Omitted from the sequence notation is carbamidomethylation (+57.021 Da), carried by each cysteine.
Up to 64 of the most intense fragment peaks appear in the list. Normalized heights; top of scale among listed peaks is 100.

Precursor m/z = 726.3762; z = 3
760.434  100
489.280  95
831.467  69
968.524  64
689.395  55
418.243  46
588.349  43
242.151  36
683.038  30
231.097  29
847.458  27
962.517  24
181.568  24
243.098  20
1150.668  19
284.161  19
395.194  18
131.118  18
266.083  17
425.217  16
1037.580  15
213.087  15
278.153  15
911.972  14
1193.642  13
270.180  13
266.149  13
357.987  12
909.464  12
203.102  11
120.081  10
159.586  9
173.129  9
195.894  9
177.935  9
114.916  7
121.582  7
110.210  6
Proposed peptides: {"GLVSTLQSATEQMAATVAGSVR": "probable, 90%"}
Mods: none; Intensity explained: 55%; Backbone bonds with an ion: 8 of 21; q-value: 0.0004; Protein: Enhancer of mRNA-decapping protein 4 (EDC4, Q6P2E9); Location: 1176-1197; Species: Homo sapiens; Observed mass: 2176.107 Da
Matched peaks: 418.243 [y4], 489.280 [y5], 588.349 [y6], 689.395 [y7], 760.434 [y8], 831.467 [y9], 962.517 [y10], 270.180 [b3], 203.102 [int TE-CO], 213.087 [int TE-H2O], 231.097 [int TE], 242.151 [int LQ]

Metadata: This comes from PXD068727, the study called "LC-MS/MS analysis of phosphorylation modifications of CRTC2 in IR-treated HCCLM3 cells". Sample species: Homo sapiens. The sample: strain: HCCLM3; material: cells; treatment: ionizing irradiation; extract: CRTC2 pull-down, tryptic digest. Peptides were produced with trypsin as the protease. Peptides were fragmented with HCD and the spectra were recorded on Orbitrap Eclipse.